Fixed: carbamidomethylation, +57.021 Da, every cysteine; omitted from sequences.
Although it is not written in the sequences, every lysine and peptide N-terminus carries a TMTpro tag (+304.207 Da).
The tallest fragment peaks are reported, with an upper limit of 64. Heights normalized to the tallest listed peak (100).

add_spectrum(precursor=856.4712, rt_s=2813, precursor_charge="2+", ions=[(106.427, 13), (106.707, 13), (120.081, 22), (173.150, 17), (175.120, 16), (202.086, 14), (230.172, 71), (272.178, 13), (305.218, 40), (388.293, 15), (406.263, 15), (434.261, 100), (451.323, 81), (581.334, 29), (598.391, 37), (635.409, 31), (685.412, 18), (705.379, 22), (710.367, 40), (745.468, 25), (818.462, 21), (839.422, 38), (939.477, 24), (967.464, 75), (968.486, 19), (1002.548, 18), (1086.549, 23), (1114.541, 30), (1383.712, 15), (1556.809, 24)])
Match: EFEEQFFK, highly likely
Modifications: only the fixed ones
Calculated mass: 1710.9114 Da
Share of listed intensity explained: 65%
Bonds covered: 7 of 7
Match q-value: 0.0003
Protein: Protein FAM13C (Fam13c, Q9DBR2)
Taxon: Mus musculus
Observed mass: 1710.928 Da
Residues the ladder does not order: none
Annotation: 120.081 (immonium F), 305.218 (cleaved tag), 406.263 (a1), 434.261 (b1), 451.323 (y1), 581.334 (b2), 598.391 (y2), 710.367 (b3), 745.468 (y3), 839.422 (b4), 939.477 (a5), 967.464 (b5), 1002.548 (y5), 1086.549 (a6), 1114.541 (b6)

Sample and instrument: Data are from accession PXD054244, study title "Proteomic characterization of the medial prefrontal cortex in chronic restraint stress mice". The sample was sourced from Mus musculus. Sample conditions: material: medial prefrontal cortex. The proteins underwent trypsin digestion. Spectra from Orbitrap Fusion Lumos.